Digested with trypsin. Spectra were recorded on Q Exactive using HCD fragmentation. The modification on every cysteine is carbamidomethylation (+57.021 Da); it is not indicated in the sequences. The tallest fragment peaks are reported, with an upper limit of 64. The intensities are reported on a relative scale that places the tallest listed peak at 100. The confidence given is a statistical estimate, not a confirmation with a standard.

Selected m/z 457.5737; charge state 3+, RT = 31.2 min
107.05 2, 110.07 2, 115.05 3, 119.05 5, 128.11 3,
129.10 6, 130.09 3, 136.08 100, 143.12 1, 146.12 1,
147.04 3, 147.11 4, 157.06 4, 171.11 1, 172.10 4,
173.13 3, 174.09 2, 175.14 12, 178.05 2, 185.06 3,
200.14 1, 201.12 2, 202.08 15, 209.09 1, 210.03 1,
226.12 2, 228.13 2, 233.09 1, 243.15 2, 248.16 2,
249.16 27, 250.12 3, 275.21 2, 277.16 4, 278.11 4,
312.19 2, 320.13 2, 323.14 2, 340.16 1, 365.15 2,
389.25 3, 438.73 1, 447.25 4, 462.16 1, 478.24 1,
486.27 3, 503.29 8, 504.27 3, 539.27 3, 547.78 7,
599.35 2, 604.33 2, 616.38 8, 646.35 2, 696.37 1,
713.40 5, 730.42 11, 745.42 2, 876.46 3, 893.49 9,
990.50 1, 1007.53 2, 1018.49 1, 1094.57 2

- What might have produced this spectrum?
  YLSNYNLNNKK [99%]

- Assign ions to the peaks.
  - y1-18, 129.10
- y1-17, 130.09
- Imm-Y, 136.08
- y1, 147.11
- LS-28 internal, 173.13
- SN-28 internal, 174.09
- NL-28 internal, 200.14
- LS internal, 201.12
- SN internal, 202.08
- NL internal, 228.13
- NK internal, 243.15
- a2, 249.16
- NY-28 internal, 250.12
- y2, 275.21
- b2, 277.16
- NY internal, 278.11
- SNY internal, 365.15
- y3, 389.25
- y7-17(2+), 438.73
- y7(2+), 447.25
- b4, 478.24
- y4-17, 486.27
- y4, 503.29
- y8(2+), 504.27
- y9-17(2+), 539.27
- y9(2+), 547.78
- y5-17, 599.35
- y10(2+), 604.33
- y5, 616.38
- y6-17, 713.40
- y6, 730.42
- y7-17, 876.46
- y7, 893.49
- y8-17, 990.50
- y8, 1007.53
- y9, 1094.57